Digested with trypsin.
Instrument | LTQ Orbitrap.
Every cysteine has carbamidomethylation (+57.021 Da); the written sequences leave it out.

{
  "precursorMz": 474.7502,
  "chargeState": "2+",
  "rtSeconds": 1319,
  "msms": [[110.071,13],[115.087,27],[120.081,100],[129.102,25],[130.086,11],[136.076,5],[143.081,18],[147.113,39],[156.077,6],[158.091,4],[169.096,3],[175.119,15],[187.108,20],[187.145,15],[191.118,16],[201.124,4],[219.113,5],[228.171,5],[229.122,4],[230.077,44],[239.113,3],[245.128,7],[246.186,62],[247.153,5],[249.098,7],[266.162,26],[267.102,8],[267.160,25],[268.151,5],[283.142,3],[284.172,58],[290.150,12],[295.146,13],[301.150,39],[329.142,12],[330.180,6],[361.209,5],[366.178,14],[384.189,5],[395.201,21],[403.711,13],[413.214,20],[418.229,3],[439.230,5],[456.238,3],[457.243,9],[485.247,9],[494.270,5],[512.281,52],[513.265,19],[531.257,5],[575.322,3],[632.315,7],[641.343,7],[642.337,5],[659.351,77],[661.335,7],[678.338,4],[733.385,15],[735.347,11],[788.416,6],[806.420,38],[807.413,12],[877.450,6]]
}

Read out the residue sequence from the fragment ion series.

Converting the precursor at m/z 474.7502 (2+) to neutral mass gives 947.486 Da.

From a start of water plus a proton (19.018), the y ions read from the C-terminal end:
y1 147.113: +128.095 = K
y2 284.172: +137.059 = H
y3 413.214: +129.042 = E
y4 512.281: +99.067 = V
y5 659.351: +147.070 = F
y6 806.420: +147.069 = F
y7 877.450: +71.030 = A
From: last y ion; to: whole peptide (MH+); difference: 71.04 = A

b series read N-terminus first; origin at a proton (1.007):
b2 143.081: +142.074 = possibly A + A
b3 290.150: +147.069 = F

Matched to AAFFVEHK, 947.487 Da calc.

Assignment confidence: near certain, 99%
Peak identities:
110.071,H immonium
115.087,a_2
120.081,F immonium
129.102,y_1-H2O
130.086,y_1-NH3
143.081,b_2
147.113,y_1
191.118,internal-AF-CO
219.113,internal-AF
266.162,y_2-H2O
284.172,y_2
290.150,b_3
295.146,internal-FF
330.180,y_5^2
366.178,internal-AFF
395.201,y_3-H2O
403.711,y_6^2
413.214,y_3
439.230,y_7^2
494.270,y_4-H2O
512.281,y_4
641.343,y_5-H2O
659.351,y_5
788.416,y_6-H2O
806.420,y_6
877.450,y_7